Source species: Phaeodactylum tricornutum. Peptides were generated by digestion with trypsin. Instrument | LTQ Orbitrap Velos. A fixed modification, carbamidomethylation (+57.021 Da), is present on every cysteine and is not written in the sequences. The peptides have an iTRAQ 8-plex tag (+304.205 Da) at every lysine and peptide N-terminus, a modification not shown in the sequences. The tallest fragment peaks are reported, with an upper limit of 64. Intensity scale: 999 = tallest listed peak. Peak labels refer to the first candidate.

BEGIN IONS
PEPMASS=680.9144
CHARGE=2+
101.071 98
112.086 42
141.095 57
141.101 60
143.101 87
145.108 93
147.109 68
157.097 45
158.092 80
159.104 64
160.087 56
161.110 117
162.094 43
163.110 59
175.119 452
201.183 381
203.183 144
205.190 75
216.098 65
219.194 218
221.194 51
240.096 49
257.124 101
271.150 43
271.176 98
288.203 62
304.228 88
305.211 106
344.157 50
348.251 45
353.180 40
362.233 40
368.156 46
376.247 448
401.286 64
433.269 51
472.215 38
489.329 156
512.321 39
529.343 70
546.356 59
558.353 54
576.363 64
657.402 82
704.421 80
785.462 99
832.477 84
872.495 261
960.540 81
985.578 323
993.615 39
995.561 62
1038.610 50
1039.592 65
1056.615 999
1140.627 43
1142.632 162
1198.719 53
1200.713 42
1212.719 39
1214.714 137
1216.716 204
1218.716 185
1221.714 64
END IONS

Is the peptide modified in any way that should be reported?
No, there is none to report.

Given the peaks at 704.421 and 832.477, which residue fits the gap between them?
The difference is 128.056, which corresponds to glutamine (Q), residue mass 128.059.

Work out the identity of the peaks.
101.071	imm. Q
112.086	imm. R-NH3
158.092	y1-NH3
175.119	y1
216.098	int(SQ)
257.124	int(QQ)
271.176	y2-NH3
288.203	y2
305.211	cleaved tag
344.157	int(SQQ)
348.251	a1
376.247	b1
401.286	y3
472.215	int(SQQQ)
489.329	b2
512.321	y4-NH3
529.343	y4
558.353	b3-H2O
576.363	b3
657.402	y5
704.421	b4
785.462	y6
832.477	b5
872.495	y7
960.540	b6
985.578	y8

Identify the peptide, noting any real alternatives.
ALSQQQLLR
Probability correct: 0.99

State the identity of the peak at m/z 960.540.
m/z 960.540 is b6: the first 6 residues (ALSQQQ), charge 1+.